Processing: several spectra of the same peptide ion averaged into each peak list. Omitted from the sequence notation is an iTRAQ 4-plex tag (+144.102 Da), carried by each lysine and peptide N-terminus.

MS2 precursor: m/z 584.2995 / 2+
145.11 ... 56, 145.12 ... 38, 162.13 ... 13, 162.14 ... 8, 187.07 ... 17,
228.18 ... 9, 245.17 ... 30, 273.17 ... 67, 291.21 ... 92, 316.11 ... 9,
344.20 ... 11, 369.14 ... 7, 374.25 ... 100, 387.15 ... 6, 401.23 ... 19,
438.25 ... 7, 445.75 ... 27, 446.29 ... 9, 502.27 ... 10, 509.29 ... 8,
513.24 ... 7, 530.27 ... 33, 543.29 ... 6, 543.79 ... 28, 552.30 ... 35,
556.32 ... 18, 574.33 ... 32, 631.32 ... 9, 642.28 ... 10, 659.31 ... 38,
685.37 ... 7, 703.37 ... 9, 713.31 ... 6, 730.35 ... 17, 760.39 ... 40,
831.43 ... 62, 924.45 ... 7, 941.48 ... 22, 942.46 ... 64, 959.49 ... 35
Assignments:
m/z 291.21: y1
m/z 438.25: y2
m/z 509.29: y3
m/z 273.17: b1
m/z 344.20: b2
m/z 401.23: b3
m/z 530.27: b4
m/z 659.31: b5
m/z 730.35: b6
m/z 374.25: y2-64
m/z 574.33: y4-64
m/z 703.37: y5-64
m/z 760.39: y6-64
m/z 831.43: y7-64
m/z 513.24: b4-17
m/z 642.28: b5-17
m/z 713.31: b6-17
m/z 245.17: a1
m/z 502.27: a4
m/z 631.32: a5
m/z 552.30: prec-64^2
m/z 316.11: int GEE
m/z 387.15: int AGEE
m/z 145.11: whole tag
Putative IDs: {"QAGEEAM(+15.99)K": 0.99}
PTMs: oxidation on M7
Intensity explained: 69%
Cleavages seen: 7 of 7
Protein match: Calcium sensing receptor, chloroplastic (CAS, Q9FN48)
Location: 115-122
Residues the ladder does not order: none

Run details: organism=Arabidopsis thaliana. Acquired with HCD fragmentation.